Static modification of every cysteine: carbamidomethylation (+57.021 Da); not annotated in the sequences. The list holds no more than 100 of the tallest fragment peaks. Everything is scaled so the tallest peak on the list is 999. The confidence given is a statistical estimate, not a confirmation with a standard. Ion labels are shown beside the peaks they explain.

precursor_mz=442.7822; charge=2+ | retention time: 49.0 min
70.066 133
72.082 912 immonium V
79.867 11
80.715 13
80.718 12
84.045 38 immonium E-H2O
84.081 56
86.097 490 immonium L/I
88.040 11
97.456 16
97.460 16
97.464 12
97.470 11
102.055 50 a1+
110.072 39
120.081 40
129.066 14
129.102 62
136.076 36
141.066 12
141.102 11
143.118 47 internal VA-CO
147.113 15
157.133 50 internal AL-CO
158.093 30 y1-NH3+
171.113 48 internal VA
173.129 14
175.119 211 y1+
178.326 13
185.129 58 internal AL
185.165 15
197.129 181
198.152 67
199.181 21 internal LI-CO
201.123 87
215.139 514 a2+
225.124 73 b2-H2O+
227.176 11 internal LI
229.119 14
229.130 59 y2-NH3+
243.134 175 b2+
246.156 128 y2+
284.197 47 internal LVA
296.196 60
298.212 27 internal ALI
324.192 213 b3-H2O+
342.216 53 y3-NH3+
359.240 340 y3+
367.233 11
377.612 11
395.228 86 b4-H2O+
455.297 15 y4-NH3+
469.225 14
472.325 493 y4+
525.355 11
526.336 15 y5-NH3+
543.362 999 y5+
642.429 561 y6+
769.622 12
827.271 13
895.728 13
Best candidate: ELVALIAR - 99%
Molecular formula: C40H73N11O11; Error: +0.8 ppm; Backbone bonds with an ion: 6 of 7; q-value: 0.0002; Protein's organism: Schistosoma mansoni; Precursor neutral mass: 883.550 Da; Order not shown by the fragments: E1-L2

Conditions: The sample was taken from Schistosoma mansoni. Experimental condition: material: esophageal fragment; time: adult, 45 days after mouse infection. Digestion protease: trypsin.